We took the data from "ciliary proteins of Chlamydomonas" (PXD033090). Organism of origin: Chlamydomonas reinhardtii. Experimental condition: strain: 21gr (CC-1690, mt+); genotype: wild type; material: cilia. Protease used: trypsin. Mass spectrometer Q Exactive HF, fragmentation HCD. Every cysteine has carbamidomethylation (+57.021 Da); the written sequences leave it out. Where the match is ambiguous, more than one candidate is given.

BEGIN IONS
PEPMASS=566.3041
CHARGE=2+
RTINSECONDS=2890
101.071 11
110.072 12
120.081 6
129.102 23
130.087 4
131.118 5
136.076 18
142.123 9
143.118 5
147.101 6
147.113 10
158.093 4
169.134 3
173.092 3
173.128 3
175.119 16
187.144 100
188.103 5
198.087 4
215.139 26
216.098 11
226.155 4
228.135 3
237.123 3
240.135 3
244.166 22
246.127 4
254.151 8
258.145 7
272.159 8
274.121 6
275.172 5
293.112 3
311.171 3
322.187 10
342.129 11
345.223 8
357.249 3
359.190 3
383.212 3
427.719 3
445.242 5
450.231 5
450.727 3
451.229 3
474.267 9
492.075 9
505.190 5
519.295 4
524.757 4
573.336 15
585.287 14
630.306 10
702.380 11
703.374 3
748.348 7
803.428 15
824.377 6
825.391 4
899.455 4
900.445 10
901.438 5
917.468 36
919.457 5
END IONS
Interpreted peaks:
  175.119 y1
  345.223 y3
  474.267 y4
  573.336 y5
  702.380 y6
  803.428 y7
  917.468 y8
  215.139 b2
  158.093 y1-NH3
  899.455 y8-H2O
  900.445 y8-NH3
  450.231 y8-H2O++
  450.727 y8-NH3++
  311.171 b3-H2O
  187.144 a2
  188.103 internal NT-CO
  198.087 internal NT-H2O
  216.098 internal NT
  228.135 internal LN
  451.229 y8-NH3++ 13C
Match: TLNTEVEGLR
Match confidence: confident, 99%
Formula: C47H82N14O18
Calculated mass: 1130.5932 Da
Precursor error: +0.4 ppm
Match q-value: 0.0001
Taxon: Chlamydomonas reinhardtii
Precursor neutral mass: 1130.594 Da
Order taken from the database: T1-L2, G8-L9
Looks chimeric with: LTGLYPEDPK/2 at m/z 566.80, with y1 147.113, y2 244.166, b3 272.159, y3 359.190, y5 585.287, y6 748.348